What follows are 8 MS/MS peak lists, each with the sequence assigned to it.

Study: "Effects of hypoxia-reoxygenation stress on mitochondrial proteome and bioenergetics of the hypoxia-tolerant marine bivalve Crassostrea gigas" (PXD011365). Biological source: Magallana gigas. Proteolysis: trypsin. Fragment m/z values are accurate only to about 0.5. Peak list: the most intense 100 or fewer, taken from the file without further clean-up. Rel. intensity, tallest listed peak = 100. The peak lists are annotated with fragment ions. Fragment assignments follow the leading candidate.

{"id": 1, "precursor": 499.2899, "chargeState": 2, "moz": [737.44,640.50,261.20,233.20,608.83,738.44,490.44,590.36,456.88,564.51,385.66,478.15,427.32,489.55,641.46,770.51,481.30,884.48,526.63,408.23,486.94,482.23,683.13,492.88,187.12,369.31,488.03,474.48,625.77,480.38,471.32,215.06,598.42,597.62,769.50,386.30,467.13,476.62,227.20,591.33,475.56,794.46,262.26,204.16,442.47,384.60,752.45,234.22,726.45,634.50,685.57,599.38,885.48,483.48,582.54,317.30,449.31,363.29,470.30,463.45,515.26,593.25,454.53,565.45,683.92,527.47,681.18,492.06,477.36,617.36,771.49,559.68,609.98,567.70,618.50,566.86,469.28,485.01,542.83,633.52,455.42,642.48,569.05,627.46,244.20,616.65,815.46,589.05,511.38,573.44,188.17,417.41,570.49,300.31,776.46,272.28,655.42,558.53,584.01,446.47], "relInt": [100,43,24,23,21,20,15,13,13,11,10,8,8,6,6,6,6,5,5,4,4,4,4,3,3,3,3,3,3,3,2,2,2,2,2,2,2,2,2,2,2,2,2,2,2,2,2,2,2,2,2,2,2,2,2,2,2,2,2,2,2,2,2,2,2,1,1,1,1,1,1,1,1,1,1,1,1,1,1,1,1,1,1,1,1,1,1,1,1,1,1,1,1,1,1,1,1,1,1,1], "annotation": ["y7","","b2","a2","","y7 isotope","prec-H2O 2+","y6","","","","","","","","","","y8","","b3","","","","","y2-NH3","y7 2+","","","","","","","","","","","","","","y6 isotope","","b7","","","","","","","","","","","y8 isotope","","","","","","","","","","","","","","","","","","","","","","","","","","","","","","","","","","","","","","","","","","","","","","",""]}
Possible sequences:
#1 IFFSSVIGK (confidence 99%)
Intensity explained: 44%; Bond coverage: 4 of 8; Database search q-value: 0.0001

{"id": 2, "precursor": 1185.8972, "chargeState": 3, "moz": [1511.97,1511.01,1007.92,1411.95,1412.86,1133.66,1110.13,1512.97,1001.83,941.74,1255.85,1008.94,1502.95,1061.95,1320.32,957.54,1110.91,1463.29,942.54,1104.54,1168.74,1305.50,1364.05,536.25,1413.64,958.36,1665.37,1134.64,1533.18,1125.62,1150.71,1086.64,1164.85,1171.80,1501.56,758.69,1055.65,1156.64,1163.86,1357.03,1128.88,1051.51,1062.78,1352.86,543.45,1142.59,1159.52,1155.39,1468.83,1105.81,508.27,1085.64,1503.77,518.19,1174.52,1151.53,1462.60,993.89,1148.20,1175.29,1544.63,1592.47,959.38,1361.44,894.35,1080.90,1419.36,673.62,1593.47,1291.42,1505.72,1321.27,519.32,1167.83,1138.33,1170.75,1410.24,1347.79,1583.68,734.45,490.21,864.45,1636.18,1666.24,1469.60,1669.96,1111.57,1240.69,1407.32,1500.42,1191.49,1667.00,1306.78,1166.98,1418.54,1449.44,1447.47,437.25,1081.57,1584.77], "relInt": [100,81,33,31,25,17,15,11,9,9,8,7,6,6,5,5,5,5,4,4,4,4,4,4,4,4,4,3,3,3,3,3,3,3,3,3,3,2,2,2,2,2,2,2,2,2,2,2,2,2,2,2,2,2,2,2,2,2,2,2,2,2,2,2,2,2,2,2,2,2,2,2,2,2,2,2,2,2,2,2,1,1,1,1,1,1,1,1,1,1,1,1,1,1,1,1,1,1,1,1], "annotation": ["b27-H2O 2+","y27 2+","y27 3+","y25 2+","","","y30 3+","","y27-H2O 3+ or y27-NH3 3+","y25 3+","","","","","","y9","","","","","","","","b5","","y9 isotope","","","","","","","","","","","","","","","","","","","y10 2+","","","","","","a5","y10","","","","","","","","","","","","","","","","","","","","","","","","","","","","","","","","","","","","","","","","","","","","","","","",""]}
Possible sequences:
#1 EVSGYPTPSEMNYWQAAEGIFIKPSEQPQGSK (confidence 90%)
Intensity explained: 54%; Bond coverage: 5 of 31; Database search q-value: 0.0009; Protein's organism: Magallana gigas

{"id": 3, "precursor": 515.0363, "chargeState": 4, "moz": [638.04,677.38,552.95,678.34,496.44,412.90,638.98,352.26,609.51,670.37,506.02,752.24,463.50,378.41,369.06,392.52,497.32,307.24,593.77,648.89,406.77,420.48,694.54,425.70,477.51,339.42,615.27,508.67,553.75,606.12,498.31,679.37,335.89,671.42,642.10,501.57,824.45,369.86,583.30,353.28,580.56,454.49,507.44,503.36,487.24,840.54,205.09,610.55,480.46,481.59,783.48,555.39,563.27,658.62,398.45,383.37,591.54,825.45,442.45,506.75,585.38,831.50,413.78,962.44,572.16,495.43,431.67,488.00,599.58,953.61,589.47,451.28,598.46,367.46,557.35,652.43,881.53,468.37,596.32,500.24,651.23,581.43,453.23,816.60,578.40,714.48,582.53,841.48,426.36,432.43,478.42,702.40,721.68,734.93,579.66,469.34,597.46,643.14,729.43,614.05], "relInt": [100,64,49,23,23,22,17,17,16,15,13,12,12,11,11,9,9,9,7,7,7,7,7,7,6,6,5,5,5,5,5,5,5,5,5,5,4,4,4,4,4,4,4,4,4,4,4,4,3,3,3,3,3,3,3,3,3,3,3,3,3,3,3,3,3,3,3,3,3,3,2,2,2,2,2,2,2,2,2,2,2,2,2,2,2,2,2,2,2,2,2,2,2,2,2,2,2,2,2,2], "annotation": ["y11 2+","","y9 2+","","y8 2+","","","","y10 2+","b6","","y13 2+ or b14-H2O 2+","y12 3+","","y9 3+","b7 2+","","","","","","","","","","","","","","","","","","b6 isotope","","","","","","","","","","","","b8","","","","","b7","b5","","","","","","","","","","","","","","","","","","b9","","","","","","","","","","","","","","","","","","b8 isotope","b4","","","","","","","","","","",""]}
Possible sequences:
#1 LKAIEDLGLLEEVPM[Oxidation]DKK (confidence 99%)
Intensity explained: 38%; Bond coverage: 7 of 17; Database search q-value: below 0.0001; Protein's organism: Magallana gigas

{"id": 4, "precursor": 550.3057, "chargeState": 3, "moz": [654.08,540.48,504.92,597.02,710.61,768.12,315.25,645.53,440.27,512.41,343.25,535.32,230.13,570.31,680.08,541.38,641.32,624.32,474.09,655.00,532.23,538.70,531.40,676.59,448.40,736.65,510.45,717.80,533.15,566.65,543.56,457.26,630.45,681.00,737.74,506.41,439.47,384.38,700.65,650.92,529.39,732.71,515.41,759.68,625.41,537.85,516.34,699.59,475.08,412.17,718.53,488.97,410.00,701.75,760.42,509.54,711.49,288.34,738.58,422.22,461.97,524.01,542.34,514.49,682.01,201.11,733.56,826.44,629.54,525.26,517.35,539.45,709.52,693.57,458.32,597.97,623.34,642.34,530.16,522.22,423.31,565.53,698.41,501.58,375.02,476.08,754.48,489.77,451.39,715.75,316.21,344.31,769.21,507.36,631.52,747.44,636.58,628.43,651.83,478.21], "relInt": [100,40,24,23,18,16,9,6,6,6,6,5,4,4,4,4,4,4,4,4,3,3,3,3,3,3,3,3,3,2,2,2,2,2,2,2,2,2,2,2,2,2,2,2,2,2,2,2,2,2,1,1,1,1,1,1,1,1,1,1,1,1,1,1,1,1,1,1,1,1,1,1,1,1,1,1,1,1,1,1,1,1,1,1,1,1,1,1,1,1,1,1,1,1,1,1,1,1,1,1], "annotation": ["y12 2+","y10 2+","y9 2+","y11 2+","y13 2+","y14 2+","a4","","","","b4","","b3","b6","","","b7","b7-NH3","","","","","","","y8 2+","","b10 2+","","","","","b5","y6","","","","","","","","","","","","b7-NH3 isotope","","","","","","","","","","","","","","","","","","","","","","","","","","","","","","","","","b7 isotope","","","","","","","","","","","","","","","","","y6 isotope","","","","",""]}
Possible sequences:
#1 GGDINLALQHLEAAVK (confidence 99%)
Intensity explained: 64%; Bond coverage: 8 of 15; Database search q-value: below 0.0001; Protein's organism: Magallana gigas

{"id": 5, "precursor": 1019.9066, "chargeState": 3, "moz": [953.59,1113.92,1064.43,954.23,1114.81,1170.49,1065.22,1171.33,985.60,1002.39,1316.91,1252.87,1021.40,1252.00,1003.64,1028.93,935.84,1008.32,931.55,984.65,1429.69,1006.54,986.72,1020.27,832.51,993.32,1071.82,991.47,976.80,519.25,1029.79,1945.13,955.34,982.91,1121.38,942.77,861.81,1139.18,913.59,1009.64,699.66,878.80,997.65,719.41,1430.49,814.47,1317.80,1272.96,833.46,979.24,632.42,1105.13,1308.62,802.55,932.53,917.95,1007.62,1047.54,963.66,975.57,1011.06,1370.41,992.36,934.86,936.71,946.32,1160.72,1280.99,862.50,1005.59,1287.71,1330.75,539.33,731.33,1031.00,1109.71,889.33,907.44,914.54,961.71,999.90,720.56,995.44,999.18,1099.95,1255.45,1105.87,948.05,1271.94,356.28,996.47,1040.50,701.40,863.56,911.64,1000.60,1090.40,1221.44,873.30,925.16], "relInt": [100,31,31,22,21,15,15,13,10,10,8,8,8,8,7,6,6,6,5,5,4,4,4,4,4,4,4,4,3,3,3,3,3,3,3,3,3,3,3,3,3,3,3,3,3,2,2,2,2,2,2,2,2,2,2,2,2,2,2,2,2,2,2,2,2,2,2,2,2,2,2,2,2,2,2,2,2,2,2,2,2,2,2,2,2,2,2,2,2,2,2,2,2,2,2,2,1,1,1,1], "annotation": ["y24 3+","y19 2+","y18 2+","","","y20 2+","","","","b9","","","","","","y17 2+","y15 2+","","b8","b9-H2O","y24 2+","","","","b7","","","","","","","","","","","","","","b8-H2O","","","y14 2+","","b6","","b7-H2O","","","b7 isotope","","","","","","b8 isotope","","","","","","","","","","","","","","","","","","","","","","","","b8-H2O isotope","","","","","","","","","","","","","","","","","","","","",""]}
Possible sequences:
#1 LSPEEYIVASVNLYLDILNLFLHLLR (confidence 90%)
Intensity explained: 45%; Bond coverage: 7 of 25; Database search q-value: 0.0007

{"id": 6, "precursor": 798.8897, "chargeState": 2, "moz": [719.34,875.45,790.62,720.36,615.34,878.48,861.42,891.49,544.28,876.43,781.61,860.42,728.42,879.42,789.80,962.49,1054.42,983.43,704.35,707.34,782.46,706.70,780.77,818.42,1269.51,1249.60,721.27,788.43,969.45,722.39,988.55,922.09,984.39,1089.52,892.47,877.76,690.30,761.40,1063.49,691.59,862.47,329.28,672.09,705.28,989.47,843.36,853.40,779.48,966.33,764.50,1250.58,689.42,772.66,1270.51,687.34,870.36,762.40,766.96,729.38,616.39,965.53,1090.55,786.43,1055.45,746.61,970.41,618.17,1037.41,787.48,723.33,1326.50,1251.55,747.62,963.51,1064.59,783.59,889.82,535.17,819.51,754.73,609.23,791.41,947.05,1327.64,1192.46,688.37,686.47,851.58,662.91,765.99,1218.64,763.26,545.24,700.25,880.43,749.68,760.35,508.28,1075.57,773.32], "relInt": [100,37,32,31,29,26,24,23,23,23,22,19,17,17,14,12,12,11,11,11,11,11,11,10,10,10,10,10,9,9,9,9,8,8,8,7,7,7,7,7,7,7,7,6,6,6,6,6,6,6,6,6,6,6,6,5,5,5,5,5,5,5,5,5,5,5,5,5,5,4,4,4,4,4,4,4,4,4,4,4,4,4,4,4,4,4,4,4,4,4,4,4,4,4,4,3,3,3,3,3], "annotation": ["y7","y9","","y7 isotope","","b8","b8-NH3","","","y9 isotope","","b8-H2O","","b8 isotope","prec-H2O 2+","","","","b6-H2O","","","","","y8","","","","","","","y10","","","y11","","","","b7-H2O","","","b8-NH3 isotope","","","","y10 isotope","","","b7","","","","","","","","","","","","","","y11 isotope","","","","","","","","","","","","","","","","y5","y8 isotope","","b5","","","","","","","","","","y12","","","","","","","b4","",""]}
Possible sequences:
#1 TNYETLGVPSTASEK (confidence 99%)
Intensity explained: 40%; Bond coverage: 7 of 14; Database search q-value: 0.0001

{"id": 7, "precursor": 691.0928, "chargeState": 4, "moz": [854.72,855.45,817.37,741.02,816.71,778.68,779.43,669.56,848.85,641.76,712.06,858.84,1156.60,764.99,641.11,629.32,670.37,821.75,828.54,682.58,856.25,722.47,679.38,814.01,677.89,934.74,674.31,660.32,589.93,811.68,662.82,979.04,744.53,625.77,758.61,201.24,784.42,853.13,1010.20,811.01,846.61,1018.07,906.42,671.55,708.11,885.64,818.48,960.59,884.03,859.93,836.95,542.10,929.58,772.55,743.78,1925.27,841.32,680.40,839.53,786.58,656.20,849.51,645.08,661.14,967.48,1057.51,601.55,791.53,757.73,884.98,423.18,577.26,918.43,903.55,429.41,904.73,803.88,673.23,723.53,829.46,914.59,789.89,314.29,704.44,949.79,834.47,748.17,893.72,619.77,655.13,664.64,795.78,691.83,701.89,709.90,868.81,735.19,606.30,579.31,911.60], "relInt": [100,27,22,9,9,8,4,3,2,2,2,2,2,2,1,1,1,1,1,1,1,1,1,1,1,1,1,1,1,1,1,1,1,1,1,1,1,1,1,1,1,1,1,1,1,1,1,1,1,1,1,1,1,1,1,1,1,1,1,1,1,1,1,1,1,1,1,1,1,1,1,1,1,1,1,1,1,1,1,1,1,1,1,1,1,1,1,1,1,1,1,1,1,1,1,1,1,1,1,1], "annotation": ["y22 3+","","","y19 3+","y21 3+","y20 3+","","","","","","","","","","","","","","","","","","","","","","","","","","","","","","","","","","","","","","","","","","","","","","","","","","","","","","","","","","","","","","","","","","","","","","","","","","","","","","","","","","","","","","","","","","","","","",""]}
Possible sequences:
#1 SLLDLSDSTLDDKKMEELVTSMYK (confidence 90%)
Intensity explained: 51%; Bond coverage: 4 of 23; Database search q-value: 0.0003

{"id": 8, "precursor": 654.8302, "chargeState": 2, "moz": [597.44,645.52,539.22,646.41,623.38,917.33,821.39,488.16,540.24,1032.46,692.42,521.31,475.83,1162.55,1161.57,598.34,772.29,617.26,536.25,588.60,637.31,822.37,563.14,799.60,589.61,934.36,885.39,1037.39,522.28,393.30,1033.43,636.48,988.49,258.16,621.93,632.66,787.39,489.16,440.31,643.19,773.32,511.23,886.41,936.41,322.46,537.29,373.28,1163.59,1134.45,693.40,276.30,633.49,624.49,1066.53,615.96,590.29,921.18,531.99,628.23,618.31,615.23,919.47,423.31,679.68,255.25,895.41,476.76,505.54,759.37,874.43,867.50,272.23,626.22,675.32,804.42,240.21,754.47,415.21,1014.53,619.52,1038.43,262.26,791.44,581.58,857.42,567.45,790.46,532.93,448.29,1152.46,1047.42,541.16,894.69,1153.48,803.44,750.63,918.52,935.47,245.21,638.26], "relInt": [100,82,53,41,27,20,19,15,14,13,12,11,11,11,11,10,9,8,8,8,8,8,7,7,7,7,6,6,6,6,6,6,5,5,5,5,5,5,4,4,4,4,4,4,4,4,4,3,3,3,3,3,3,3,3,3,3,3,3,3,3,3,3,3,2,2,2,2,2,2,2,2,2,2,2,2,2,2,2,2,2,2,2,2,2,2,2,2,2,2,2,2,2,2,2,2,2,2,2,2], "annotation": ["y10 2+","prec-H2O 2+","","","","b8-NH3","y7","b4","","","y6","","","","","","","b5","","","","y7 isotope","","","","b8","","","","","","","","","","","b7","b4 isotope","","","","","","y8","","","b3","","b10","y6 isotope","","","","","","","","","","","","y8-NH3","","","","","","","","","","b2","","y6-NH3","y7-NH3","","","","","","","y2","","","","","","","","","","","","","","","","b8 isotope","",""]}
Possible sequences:
#1 DRTDEGIFISR (confidence 99%)
Intensity explained: 41%; Bond coverage: 9 of 10; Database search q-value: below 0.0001; Protein's organism: Magallana gigas